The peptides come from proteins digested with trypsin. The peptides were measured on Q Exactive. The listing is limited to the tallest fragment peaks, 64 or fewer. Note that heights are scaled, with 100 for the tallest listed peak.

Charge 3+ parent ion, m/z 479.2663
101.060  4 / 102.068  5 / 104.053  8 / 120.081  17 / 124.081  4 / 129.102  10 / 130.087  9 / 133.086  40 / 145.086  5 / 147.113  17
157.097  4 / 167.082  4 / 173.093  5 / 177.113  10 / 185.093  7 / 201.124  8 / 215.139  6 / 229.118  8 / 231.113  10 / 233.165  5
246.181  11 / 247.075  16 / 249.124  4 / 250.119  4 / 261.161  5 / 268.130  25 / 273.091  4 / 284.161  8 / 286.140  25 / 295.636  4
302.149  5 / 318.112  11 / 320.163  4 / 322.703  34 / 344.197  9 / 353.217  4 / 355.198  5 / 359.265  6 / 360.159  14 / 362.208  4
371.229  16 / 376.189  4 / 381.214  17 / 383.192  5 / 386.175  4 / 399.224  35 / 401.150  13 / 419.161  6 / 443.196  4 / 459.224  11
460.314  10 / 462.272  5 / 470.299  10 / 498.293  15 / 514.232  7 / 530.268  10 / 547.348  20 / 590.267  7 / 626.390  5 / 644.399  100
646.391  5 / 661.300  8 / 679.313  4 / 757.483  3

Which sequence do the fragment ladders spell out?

Since the precursor at m/z 479.2663 has charge 3+, its neutral mass is 1434.777 Da.

y ions, from the C-terminus, starting at water plus a proton (19.018):
y1 147.113: +128.095 = K
y2 246.181: +99.068 = V
y3 359.265: +113.084 = L/I
y4 460.314: +101.049 = T
y5 547.348: +87.034 = S
y6 644.399: +97.051 = P
y7 757.483: +113.084 = L/I
Intact peptide (MH+) less the final y ion: 678.30 = a gap, not read here

b series, read from the N-terminus, beginning at a proton (1.007):
b2 247.075: +246.068 = a gap consistent with D + M
b3 360.159: +113.084 = L/I
b? 679.313: +319.154 = a gap consistent with R + Y

Result: [246.068 Da]L[319.154 Da]LPSTLVK, incomplete where a mass is shown. L stands for leucine or isoleucine, which have the same mass.

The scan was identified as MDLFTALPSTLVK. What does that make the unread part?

246.068: MD, 246.067 by calculation
319.154: FTA, 319.153 by calculation
The whole peptide comes to 1434.779 Da, against 1434.777 measured.

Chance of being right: 99%
Interpreted peaks: imm. M 104.053, imm. F 120.081, y1-H2O+ 129.102, y1-NH3+ 130.087, y1+ 147.113, int. PS-CO 157.097, int. PS-H2O 167.082, int. TA 173.093, int. PS 185.093, int. DL-CO 201.124, int. TL 215.139, int. DL 229.118, int. FT-H2O 231.113, int. LF-CO 233.165, y2+ 246.181, b2+ 247.075, int. FT 249.124, int. LF 261.161, int. PST-H2O 268.130, int. PST 286.140, int. FTA-H2O 302.149, int. FTA 320.163, y6++ 322.703, int. LFT-H2O 344.197, y3+ 359.265, b3+ 360.159, int. LFT 362.208, int. DLF 376.189, int. LPST 399.224, y4+ 460.314, int. PSTLV 498.293, y5+ 547.348, b5-H2O+ 590.267, y6-H2O+ 626.390, y6+ 644.399, b6-H2O+ 661.300, b6+ 679.313, y7+ 757.483